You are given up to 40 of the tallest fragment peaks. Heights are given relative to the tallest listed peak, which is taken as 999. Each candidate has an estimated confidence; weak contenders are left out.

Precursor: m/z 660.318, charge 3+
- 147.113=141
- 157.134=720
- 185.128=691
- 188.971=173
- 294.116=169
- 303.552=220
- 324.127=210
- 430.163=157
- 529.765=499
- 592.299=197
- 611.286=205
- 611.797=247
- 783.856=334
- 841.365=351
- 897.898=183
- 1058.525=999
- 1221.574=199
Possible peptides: {"ALLDSEEYPNTEAQKDR": "fairly high, 90%"}
Molecular formula: C83H131N23O33
Calculated mass: 1977.9280 Da
Backbone bonds with an ion: 5 of 16
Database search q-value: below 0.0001
Protein match: Thiopurine S-methyltransferase (TPMT, Q17QQ2)
Position in protein: 6-22
Observed mass: 1977.932 Da
Order not fixed by the main ion series: A1-L2, S5-E7, P9-R17
Fragment matches: y9 at 1058.525 | a2 at 157.134 | b2 at 185.128 | y9^2+ at 529.765 | y14^2+ at 841.365 | y13^2+ at 783.856 | y10^2+ at 611.286 | y10 at 1221.574 | y15^2+ at 897.898

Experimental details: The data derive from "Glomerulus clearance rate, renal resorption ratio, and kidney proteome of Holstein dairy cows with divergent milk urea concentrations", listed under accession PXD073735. The sample material stems from Bos taurus. Sample conditions: strain: German Holstein; material: kidney cortex and medulla; medium: total mixed ration, 15% crude protein. Protease for the digest: trypsin. For these measurements the instrument was Q Exactive HF.